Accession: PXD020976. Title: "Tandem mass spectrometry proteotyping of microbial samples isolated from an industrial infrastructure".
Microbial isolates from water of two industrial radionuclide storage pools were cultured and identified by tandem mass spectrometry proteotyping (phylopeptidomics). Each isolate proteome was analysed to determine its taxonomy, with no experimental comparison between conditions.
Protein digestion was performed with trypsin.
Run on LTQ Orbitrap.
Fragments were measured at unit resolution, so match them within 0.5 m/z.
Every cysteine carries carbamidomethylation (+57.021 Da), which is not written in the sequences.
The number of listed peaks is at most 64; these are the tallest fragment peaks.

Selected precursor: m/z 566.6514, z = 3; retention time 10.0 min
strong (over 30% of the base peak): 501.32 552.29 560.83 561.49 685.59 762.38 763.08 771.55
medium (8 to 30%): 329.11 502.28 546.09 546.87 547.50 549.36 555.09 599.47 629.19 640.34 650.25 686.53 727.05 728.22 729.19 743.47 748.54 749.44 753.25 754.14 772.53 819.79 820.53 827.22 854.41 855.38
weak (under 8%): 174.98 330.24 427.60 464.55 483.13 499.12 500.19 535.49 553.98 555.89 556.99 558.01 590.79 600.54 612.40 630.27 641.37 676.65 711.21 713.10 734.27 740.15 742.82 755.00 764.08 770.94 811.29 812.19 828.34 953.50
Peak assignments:
mz,ion
174.98,y1 +R
535.49,y10^2
650.25,y12^2 +TQ
685.59,y13^2 +A
742.82,y14^2 +D
771.55,y15^2 +G
329.11,b3 +RGD
629.19,b6 +ATQ
728.22,b7 +V
827.22,b8 +V
727.05,b14^2
762.38,b15^2 +A
640.34,y6-17
854.41,y8-17
711.21,b7-17
501.32,y5 or b5
599.47,y11^2 or b11^2
753.25,b15-18^2 or y7-17
560.83,parent-18^3
630.27,b6 isotope
641.37,y6-17 isotope
729.19,b7 isotope
828.34,b8 isotope
855.38,y8-17 isotope
ID: RGDATQVVTLRPSAAR
Confidence: 0.99
Next best: none
Modifications: none
Elemental formula: C70H124N26O23
Calculated mass: 1696.9333 Da
Matched intensity: 51%
Backbone bonds with an ion: 9 of 15
Precursor neutral mass: 1696.932 Da